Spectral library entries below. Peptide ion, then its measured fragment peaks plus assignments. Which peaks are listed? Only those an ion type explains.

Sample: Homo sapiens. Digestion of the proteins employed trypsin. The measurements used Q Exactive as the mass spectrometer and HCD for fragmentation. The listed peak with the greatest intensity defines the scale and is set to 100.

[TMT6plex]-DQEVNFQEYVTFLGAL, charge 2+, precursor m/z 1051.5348
120.0809 | 36 = imm F; 136.0755 | 32 = imm Y; 201.1229 | 5 = internal VT; 221.1283 | 5 = internal TF-CO; 230.1698 | 10 = tag ion
249.1231 | 7 = internal TF; 258.1083 | 26 = internal QE; 276.1336 | 19 = internal FQ; 345.1959 | 4 = b1; 346.1758 | 26 = internal YVT-H2O
364.1859 | 5 = internal YVT; 390.1769 | 5 = internal NFQ; 405.1758 | 10 = internal FQE; 473.2583 | 6 = b2; 602.2982 | 61 = b3
673.3766 | 5 = a4; 701.3671 | 64 = b4; 787.4112 | 8 = a5; 815.4089 | 100 = b5; 934.4808 | 8 = a6
962.4781 | 59 = b6; 1090.5358 | 32 = b7; 1219.5803 | 77 = b8; 1382.6411 | 9 = b9
Conf.: confident

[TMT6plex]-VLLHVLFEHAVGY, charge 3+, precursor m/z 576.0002
120.0810 | 14 = imm F; 136.0756 | 11 = imm Y; 182.0810 | 11 = y1; 209.1034 | 6 = internal HA; 230.1700 | 30 = tag ion
239.1023 | 9 = y2; 249.0979 | 6 = internal EH-H2O; 267.1082 | 10 = internal EH; 301.2435 | 5 = a1; 329.2383 | 19 = b1
338.1451 | 5 = internal EHA; 346.7361 | 91 = b4^2; 396.2706 | 54 = b5^2; 414.1769 | 7 = internal FEH; 442.3226 | 58 = b2
452.8124 | 41 = b6^2; 485.2150 | 5 = internal FEHA; 526.3475 | 15 = b7^2; 527.2616 | 6 = internal LFEH; 527.4111 | 6 = a3
555.4066 | 100 = b3; 590.8674 | 27 = b8^2; 659.3973 | 5 = b9^2; 664.4723 | 9 = a4; 692.4645 | 24 = b4
791.5353 | 12 = b5; 904.6170 | 6 = b6; 1180.7327 | 6 = b8
Conf.: confident